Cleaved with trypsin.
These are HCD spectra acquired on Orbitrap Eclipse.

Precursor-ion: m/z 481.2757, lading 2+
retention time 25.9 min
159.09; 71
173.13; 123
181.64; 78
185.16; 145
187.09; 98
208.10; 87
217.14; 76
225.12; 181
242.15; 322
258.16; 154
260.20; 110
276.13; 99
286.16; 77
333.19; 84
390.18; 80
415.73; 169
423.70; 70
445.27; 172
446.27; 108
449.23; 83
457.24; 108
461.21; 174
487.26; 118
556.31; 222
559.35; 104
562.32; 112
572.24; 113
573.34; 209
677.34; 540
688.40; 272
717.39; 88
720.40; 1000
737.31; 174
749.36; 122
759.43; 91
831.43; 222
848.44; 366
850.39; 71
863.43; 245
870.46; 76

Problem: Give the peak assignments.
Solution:
* 260.20 = y2
* 445.27 = y4
* 720.40 = y6
* 242.15 = b2
* 556.31 = y5-NH3
* 831.43 = y7-NH3
* 225.12 = b2-NH3
* 390.18 = FQN internal
* 461.21 = FQNA internal

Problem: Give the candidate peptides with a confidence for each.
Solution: LQFQNAIK (very likely, 95%)
Probable co-eluting peptide: LC(cam)ELIGTR, 2+, precursor 481.26. Ions: y3 333.19, y4 446.27, y5 559.35, y6 688.40